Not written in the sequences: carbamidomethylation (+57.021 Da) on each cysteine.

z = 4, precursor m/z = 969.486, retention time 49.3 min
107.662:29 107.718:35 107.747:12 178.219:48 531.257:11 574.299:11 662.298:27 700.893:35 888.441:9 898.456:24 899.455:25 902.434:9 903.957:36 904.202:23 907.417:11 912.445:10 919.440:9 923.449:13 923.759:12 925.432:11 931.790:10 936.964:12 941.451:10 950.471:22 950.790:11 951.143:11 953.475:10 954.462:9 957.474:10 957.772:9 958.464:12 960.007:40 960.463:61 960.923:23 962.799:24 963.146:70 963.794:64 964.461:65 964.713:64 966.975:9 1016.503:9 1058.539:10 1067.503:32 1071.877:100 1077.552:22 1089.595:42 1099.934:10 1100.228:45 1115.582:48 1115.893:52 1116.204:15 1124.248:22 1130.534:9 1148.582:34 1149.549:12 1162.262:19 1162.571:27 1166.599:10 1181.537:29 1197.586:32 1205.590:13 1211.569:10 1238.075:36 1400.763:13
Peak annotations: {"1089.595": "y10", "1400.763": "y13", "700.893": "y13^2+", "1071.877": "y30^3+", "1115.582": "y31^3+", "1148.582": "y32^3+", "1197.586": "y33^3+", "531.257": "b6", "662.298": "b7", "1067.503": "b21^2+", "1181.537": "b23^2+", "1238.075": "b24^2+", "919.440": "b19-H2O^2+", "953.475": "parent-CH4SO^4+"}
Proposed peptide: AGGVM[Oxidation]VMPEGADTVSRPSPDYPMLPTIPLSAFSDPKK (0.70) / AGGVMVM[Oxidation]PEGADTVSRPSPDYPMLPTIPLSAFSDPKK (0.20)
Same sequence; the site is what is uncertain.
Observed mass: 3873.915 Da

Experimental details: Conditions of this sample: run type: standard; material: synthetic tryptic peptide pool. Mass spectrometer Orbitrap Fusion ETD, fragmentation HCD. Source: synthetic peptides.